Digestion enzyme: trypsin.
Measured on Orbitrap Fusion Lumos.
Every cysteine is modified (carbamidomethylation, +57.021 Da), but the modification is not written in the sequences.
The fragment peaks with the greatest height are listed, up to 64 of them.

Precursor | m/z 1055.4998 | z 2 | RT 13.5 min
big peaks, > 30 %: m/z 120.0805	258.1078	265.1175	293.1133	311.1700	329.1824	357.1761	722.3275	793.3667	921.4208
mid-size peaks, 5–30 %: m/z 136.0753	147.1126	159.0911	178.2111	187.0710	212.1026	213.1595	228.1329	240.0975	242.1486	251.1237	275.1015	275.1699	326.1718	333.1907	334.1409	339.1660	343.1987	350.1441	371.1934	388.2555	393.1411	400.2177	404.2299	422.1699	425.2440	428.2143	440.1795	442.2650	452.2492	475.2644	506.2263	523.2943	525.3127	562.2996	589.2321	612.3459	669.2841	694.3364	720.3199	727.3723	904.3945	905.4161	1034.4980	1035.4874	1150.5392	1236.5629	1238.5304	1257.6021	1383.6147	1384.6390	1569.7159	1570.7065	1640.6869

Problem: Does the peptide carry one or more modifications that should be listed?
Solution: None to report.

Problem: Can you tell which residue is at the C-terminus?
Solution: It is lysine (K).

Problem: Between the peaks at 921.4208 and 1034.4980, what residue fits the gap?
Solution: The match is leucine or isoleucine (L/I): gap 113.0772, residue mass 113.0841.

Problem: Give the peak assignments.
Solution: 147.1126 (y1 +K); 333.1907 (y2 +W); 404.2299 (y3 +A); 475.2644 (y4 +A); 562.2996 (y5 +S); 722.3275 (y6 +C); 793.3667 (y7 +A); 921.4208 (y8 +Q); 1034.4980 (y9 +I); 1236.5629 (y11 +SD); 1569.7159 (y14 +GEF); 187.0710 (b2 +EG); 258.1078 (b3 +A); 357.1761 (b4 +V); 904.3945 (y8-NH3); 240.0975 (b3-H2O); 339.1660 (b4-H2O); 452.2492 (b5-H2O); 329.1824 (a4); 213.1595 (VL internal); 228.1329 (GAV internal); 242.1486 (IQ internal); 334.1409 (GEF internal); 371.1934 (LAGE internal); 428.2143 (DIQA internal); 120.0805 (immonium F); 159.0911 (immonium W); 1570.7065 (y14 M+1)

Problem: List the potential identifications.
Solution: EGAVLAGEFSDIQACSAAWK - 0.99

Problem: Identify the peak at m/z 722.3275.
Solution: That peak, m/z 722.3275, is y6: the last 6 residues (CSAAWK), charge 1+.

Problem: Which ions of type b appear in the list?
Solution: b2, b3 and b4.

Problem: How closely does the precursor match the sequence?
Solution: Calc. m/z 1055.4991, error +0.6 ppm.